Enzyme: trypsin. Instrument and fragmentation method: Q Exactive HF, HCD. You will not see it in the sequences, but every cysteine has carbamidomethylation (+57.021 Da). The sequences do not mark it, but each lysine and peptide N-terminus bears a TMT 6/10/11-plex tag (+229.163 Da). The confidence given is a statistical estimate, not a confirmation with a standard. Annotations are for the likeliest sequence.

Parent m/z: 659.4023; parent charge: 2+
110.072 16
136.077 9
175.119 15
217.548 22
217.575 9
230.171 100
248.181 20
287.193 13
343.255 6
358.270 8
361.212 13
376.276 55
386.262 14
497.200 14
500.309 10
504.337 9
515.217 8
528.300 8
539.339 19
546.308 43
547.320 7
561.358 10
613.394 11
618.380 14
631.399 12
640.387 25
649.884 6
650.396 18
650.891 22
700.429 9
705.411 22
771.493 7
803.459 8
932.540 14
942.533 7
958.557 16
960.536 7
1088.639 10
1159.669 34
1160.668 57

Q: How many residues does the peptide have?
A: Its length is 9 residues.

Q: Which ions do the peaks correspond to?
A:
| m/z | ion |
|---|---|
| 376.28 | y1 |
| 504.34 | y2 |
| 561.36 | y3 |
| 618.38 | y4 |
| 705.41 | y5 |
| 932.54 | y7 |
| 287.19 | b1 |
| 386.26 | b2 |
| 500.31 | b3 |
| 613.39 | b4 |
| 700.43 | b5 |
| 942.53 | b8 |
| 358.27 | a2 |
| 650.40 | prec-H2O²⁺ |
| 650.89 | prec-NH3²⁺ |
| 230.17 | cleaved tag |

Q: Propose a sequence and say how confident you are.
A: GVNLSGGQK
Confidence: almost certain, 99%
Could also be: none close

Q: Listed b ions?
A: b1, b2, b3, b4, b5 and b8.

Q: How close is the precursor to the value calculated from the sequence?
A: The error is +6.3 ppm relative to the theoretical m/z of 659.3982.

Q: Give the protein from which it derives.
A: Multidrug resistance-associated protein 1 (Abcc1, Q8CG09), residues 766 to 774 (other genes whose proteins hold it: 1).

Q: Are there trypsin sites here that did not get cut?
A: None were missed.